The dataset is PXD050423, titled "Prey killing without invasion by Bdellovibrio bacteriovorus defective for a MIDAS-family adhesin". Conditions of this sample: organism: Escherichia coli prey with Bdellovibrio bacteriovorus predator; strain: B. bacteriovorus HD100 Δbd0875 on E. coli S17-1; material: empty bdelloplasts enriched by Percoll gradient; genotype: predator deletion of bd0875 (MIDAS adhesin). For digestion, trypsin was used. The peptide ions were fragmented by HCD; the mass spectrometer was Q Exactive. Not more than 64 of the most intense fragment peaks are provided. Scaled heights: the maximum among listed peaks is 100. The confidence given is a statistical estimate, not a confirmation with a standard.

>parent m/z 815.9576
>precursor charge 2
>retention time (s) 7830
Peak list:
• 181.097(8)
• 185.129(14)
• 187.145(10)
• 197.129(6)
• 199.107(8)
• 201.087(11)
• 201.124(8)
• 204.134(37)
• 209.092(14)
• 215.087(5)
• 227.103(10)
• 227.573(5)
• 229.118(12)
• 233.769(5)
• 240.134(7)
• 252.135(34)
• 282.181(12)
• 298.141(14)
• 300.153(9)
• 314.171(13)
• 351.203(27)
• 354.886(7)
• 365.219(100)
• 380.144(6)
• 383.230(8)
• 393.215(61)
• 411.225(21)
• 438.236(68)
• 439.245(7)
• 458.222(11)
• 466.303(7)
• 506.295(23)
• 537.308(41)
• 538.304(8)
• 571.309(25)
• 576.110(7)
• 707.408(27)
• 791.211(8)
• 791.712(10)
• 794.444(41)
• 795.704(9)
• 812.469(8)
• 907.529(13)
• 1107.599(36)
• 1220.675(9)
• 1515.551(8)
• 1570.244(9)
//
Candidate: EPAILAEISGIVSFGK 0.99
Mods: none | Formula: C75H123N17O23 | Theoretical neutral mass: 1629.8978 Da | Precursor error: +1.8 ppm | Matched intensity: 62% | Bond coverage: 11 of 15 | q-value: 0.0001 | Neutral mass: 1629.901 Da | Order not shown by the fragments: E1-P2, A6-E7, G10-I11, G15-K16
Fragment assignments:
internal AI	185.129
a2	199.107
internal AE	201.087
internal IS	201.124
y2	204.134
b2-H2O	209.092
b2	227.103
internal PAI	282.181
b3	298.141
internal LAE	314.171
y3	351.203
a4	383.230
b4-H2O	393.215
b4	411.225
y4	438.236
internal PAILA	466.303
b5-H2O	506.295
y5	537.308
y7	707.408
y8	794.444
y9	907.529
y11	1107.599
y12	1220.675